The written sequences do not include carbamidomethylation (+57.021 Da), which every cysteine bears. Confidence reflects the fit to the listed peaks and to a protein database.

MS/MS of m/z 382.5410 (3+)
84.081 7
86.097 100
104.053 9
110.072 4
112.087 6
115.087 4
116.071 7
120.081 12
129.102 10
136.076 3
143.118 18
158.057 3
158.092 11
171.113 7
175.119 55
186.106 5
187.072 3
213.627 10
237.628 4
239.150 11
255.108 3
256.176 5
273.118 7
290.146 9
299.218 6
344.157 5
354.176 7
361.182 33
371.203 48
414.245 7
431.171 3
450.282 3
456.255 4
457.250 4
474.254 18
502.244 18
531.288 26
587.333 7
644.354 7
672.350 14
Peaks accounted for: 86.097 imm(L/I), 104.053 imm(M), 112.087 imm(R-NH3), 120.081 b2-NH3(2+), 143.118 LG-CO internal, 158.092 y1-NH3, 171.113 LG internal, 175.119 y1, 186.106 b3(2+), 187.072 AD internal, 239.150 b2-NH3, 256.176 b2, 273.118 y2-NH3, 290.146 y2, 344.157 y3-NH3, 354.176 b3-NH3, 361.182 y3, 371.203 b3, 456.255 y4-H2O, 502.244 b4, 531.288 y5, 644.354 a6, 672.350 b6
Proposed sequence: VRDMLGLADR
Probability correct: 99%
Other candidates: none
Calculated mass: 1144.6023 Da | Mass error: -1.0 ppm | Intensity explained: 80% | Cleavages seen: 8 of 9

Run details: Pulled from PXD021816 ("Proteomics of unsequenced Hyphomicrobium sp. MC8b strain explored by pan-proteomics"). Species sampled: Hyphomicrobium sp. MC8b. Cleaved with trypsin. Source instrument: Q Exactive HF.